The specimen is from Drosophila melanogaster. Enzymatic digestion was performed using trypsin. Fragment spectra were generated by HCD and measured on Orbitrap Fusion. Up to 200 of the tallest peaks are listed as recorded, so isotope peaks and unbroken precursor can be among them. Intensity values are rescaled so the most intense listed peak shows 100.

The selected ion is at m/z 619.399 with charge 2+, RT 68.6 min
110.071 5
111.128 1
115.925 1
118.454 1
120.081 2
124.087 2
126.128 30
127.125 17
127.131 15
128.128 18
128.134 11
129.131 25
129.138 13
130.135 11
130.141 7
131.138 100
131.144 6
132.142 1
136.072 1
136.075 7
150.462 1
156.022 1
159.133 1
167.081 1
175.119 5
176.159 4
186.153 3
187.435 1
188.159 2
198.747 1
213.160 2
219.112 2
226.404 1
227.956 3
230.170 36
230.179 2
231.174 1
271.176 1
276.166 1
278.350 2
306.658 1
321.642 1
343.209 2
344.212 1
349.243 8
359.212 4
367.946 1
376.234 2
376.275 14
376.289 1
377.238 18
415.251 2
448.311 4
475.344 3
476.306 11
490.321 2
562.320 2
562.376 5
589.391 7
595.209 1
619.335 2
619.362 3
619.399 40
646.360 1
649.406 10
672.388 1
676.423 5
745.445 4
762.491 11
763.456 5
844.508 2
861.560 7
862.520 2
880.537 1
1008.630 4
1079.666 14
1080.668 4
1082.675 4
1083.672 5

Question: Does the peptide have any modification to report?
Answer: Yes - a TMT 6/10/11-plex tag on the N-terminus and a TMT 6/10/11-plex tag on K7.

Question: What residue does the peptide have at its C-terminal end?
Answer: K = lysine.

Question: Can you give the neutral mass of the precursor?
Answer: 1236.783 Da, obtained as 2 × (m/z − 1.00728).

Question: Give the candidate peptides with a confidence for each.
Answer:
  (tmt)-FVLSSVK(tmt) [confident]

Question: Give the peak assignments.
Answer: 120.081 -> Imm-F | 126.128 -> reporter ion | 127.125 -> reporter ion | 127.131 -> reporter ion | 128.128 -> reporter ion | 128.134 -> reporter ion | 129.131 -> reporter ion | 129.138 -> reporter ion | 130.135 -> reporter ion | 130.141 -> reporter ion | 131.138 -> reporter ion | 131.144 -> reporter ion | 132.142 -> reporter ion isotope | 213.160 -> int(VL) | 230.170 -> whole tag | 231.174 -> whole tag isotope | 349.243 -> a1+ | 376.275 -> y1+ | 377.238 -> b1+ | 448.311 -> a2+ | 475.344 -> y2+ | 476.306 -> b2+ | 562.376 -> y3+ | 589.391 -> b3+ | 619.399 -> prec++ | 649.406 -> y4+ | 676.423 -> b4+ | 745.445 -> b5-H2O+ | 762.491 -> y5+ | 763.456 -> b5+ | 844.508 -> b6-H2O+ | 861.560 -> y6+ | 862.520 -> b6+

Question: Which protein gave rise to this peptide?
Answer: FI20725p1 (CG15293-RA, I7CDY4), residues 327 to 333; it is shared, with other genes numbering 1.

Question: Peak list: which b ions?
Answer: b1, b2, b3, b4, b5 and b6.